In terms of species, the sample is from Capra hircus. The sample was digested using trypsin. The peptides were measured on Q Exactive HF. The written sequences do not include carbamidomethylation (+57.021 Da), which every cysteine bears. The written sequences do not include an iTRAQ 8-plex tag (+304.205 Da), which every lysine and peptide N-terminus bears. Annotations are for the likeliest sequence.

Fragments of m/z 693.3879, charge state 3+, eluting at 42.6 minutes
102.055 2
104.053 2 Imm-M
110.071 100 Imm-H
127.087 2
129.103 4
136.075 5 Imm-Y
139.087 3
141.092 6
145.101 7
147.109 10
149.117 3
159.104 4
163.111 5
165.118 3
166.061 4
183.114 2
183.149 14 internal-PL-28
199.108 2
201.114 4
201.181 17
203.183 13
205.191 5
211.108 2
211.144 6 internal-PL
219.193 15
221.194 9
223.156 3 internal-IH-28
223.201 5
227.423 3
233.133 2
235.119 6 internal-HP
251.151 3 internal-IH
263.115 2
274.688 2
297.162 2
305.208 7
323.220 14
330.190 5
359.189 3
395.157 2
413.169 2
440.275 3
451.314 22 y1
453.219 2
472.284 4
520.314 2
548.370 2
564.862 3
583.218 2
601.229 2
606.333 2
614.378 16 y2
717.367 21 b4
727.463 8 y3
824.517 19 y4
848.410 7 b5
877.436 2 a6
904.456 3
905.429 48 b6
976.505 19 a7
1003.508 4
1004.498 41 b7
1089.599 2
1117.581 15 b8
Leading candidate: Q[Ammonia-loss]VSDMGVIHPLYK - likely, 70%